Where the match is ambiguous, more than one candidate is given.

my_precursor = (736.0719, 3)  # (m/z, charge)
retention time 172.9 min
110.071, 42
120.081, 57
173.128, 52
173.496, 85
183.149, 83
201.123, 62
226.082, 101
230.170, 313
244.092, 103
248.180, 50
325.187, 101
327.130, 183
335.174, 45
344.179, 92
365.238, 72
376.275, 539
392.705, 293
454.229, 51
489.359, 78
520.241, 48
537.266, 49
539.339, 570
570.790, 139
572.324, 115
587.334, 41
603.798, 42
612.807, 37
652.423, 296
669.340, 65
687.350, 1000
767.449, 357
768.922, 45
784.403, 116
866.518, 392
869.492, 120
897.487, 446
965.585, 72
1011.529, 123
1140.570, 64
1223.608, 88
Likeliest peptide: (+229.16)-NK(+100.02)DPLNETVVDLYK(+229.16) (high)
Modified residues: a TMT 6/10/11-plex tag on the N-terminus, succinylation on K2 and a TMT 6/10/11-plex tag on K14
Chemical formula: C93[13C]8H162N20[15N]2O32
Calculated mass: 2205.1935 Da
Precursor error: +0.2 ppm
Matched intensity: 87%
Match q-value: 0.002
Observed mass: 2205.194 Da
Order not fixed by the main ion series: N1-K2
Identified fragments: 173.13 internal-TV-CO, 201.12 internal-TV, 226.08 internal-NE-H2O, 230.17 tag ion, 244.09 internal-NE, 325.19 internal-PLN, 335.17 b3-H2O^2, 344.18 b3^2, 376.28 y1, 392.71 b4^2, 454.23 internal-PLNE, 539.34 y2, 570.79 b7^2, 572.32 b2, 612.81 b8-NH3^2, 652.42 y3, 669.34 b3-H2O, 687.35 b3, 767.45 y4, 784.40 b4, 866.52 y5, 869.49 a5, 897.49 b5, 965.59 y6, 1011.53 b6, 1140.57 b7, 1223.61 b8-H2O

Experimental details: The sample under study is from Sus scrofa domesticus. Recorded for this sample: strain: Large White; material: myocardial tissue. Proteins were digested with trypsin. MS2 spectra: HCD, acquired on Orbitrap Fusion.